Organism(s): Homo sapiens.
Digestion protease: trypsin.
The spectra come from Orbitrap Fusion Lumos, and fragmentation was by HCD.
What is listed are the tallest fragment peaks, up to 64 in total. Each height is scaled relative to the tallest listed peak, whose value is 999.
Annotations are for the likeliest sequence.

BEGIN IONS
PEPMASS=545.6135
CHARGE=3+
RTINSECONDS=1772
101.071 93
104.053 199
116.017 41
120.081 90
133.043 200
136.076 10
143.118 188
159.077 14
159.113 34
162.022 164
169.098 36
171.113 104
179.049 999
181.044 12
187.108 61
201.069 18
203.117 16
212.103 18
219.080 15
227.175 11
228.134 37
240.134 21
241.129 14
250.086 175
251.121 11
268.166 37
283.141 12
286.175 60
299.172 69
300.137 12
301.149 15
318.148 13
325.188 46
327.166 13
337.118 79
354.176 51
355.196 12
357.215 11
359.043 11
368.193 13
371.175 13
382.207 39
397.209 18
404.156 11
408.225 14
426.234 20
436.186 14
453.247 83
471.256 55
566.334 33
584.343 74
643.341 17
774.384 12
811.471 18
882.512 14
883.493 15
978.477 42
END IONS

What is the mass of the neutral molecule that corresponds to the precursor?
1633.819 Da, from (m/z − 1.00728) × 3.

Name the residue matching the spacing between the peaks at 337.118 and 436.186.
The spacing comes out at 99.068. That corresponds to valine (V), residue mass 99.068.

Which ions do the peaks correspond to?
y1 +C(cam) = 179.05, y2 +A = 250.09, y3 +S = 337.12, y4 +V = 436.19, b2 +AV = 171.11, b3 +Q = 299.17, b5 +TA = 471.26, b6 +I = 584.34, b9 +LGG = 811.47, b10 +A = 882.51, b4-H2O = 382.21, b5-H2O = 453.25, b6-H2O = 566.33, a2 = 143.12, int. SA = 159.08, int. SV-CO = 159.11, int. SV-H2O = 169.10, int. SV = 187.11, int. MS-H2O = 201.07, int. MS = 219.08, int. IL = 227.18, int. VQ = 228.13, int. TAI-H2O = 268.17, int. QTA-H2O = 283.14, int. TAI = 286.18, int. MSV-H2O = 300.14, int. QTA = 301.15, int. MSV = 318.15, int. VVSA = 357.22, imm Q = 101.07, imm M = 104.05, imm C(cam) = 133.04

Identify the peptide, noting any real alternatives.
AVQTAILGGAMSVVSAC(cam)
Match confidence: very strong, 99%